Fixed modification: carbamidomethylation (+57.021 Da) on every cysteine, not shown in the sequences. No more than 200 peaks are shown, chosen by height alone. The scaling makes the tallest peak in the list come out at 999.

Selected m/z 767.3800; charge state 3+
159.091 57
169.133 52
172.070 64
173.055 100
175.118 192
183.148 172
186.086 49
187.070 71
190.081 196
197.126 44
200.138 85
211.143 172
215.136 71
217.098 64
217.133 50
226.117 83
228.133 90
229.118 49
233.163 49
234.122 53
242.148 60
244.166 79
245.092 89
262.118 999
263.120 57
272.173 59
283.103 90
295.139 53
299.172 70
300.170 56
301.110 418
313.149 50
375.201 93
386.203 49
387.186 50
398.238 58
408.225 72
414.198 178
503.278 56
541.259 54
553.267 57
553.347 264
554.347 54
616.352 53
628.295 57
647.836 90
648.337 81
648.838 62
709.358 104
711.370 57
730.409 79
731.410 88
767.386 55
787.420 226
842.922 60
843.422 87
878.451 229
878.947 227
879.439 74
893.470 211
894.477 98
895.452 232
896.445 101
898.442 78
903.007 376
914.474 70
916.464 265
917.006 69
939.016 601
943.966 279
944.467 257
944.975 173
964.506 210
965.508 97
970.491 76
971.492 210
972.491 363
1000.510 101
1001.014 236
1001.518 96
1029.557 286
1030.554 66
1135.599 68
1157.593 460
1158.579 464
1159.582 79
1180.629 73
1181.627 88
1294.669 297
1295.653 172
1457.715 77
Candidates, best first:
  DGQLMANLYHQLESQLHFR - 0.99
Elemental formula: C101H154N30O30S | Protein: Threonine synthase-like 1 (Thnsl1, Q8BH55) | Position in protein: 583-601 | Taxon: Mus musculus
Fragment assignments:
b2	173.055
y1	175.118
b3-H2O	283.103
internal GQL	299.172
b3	301.110
a4	386.203
b4	414.198
y10²⁺	647.836
y10²⁺+i	648.337
y10²⁺+2i	648.838
y6	787.420
y13²⁺	842.922
y13²⁺+i	843.422
y14²⁺	878.451
y14²⁺+i	878.947
y7-H2O	898.442
y7	916.464
y15²⁺	943.966
y15²⁺+i	944.467
y15²⁺+2i	944.975
y16²⁺	1000.510
y16²⁺+i	1001.014
y16²⁺+2i	1001.518
y8	1029.557
y8+i	1030.554
y9	1157.593
y10	1294.669
y11	1457.715

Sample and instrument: Source organism: Mus musculus. Proteins were digested with trypsin. For these measurements the instrument was Q Exactive and fragmentation was done by HCD.